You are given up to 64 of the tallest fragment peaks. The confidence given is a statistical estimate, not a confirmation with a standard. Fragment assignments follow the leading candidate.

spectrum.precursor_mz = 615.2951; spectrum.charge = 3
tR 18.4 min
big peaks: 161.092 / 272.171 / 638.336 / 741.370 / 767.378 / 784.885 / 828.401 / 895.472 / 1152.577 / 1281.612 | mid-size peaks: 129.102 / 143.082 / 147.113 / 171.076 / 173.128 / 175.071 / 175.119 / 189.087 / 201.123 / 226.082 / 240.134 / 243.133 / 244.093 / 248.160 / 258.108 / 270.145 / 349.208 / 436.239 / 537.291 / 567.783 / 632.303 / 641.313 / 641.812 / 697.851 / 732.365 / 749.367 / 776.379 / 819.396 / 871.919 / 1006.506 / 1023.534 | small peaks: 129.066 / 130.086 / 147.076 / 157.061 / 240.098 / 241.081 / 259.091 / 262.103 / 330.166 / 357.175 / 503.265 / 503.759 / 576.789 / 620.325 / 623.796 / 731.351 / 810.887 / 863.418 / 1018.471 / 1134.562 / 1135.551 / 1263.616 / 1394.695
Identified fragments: 147.113 is y(1), 248.160 is y(2), 349.208 is y(3), 436.239 is y(4), 537.291 is y(5), 638.336 is y(6), 767.378 is y(7), 895.472 is y(8), 1023.534 is y(9), 1152.577 is y(10), 576.789 is y(10)++, 1281.612 is y(11), 641.313 is y(11)++, 1394.695 is y(12), 697.851 is y(12)++, 741.370 is y(13)++, 784.885 is y(14)++, 828.401 is y(15)++, 871.919 is y(16)++, 189.087 is b(2), 129.102 is y(1)-H2O, 130.086 is y(1)-NH3, 620.325 is y(6)-H2O, 749.367 is y(7)-H2O, 1006.506 is y(9)-NH3, 503.265 is y(9)-H2O++, 503.759 is y(9)-NH3++, 1134.562 is y(10)-H2O, 1135.551 is y(10)-NH3, 567.783 is y(10)-H2O++, 1263.616 is y(11)-H2O, 632.303 is y(11)-H2O++, 732.365 is y(13)-H2O++, 776.379 is y(14)-NH3++, 819.396 is y(15)-H2O++, 171.076 is b(2)-H2O, 258.108 is b(3)-H2O, 161.092 is a(2), 147.076 is internal SS-CO, 157.061 is internal SS-H2O, 173.128 is internal SL-CO, 175.071 is internal SS, 201.123 is internal SL, 241.081 is internal EE-H2O, 243.133 is internal LE, 244.093 is internal SSS-H2O, 259.091 is internal EE, 262.103 is internal SSS, 330.166 is internal SLE, 641.812 is y(11)++ iso1
Proposed peptide: TSSSSLEEQKETTSTTK [0.99]
Modified residues: none; Bonds covered: 16 of 16; Protein match: Uncharacterized protein (MEDL_68089, A0A8S3VFN7); Residues: 413-429

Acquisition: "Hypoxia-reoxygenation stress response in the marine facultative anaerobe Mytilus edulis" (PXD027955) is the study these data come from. The sample material stems from Mytilus edulis. The proteins underwent trypsin digestion. Mass spectrometer: Q Exactive.